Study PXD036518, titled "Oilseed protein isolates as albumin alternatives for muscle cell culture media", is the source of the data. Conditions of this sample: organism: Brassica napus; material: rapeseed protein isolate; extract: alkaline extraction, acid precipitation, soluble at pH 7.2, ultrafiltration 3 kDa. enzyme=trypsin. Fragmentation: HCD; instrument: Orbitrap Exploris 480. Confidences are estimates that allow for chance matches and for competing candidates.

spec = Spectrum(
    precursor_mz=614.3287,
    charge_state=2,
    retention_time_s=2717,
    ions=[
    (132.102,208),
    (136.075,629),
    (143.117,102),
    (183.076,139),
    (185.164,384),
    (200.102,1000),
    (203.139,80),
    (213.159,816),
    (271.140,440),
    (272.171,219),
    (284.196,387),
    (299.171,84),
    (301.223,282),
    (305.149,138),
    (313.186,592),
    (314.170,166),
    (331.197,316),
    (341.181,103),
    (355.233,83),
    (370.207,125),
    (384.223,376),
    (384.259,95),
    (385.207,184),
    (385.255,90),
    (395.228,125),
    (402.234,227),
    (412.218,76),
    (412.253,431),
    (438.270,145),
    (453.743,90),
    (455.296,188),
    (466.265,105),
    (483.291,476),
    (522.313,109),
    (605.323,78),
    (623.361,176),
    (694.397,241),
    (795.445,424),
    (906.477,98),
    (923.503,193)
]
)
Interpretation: (+27.99)-IYQTATHLPR (0.75)
Measured neutral mass: 1226.643 Da
Peak assignments: 136.075 [Imm-Y], 272.171 [y2], 305.149 [b2], 385.255 [y3], 453.743 [y8-17^2+], 522.313 [y4], 605.323 [precursor-18^2+], 623.361 [y5], 694.397 [y6], 795.445 [y7], 906.477 [y8-17], 923.503 [y8]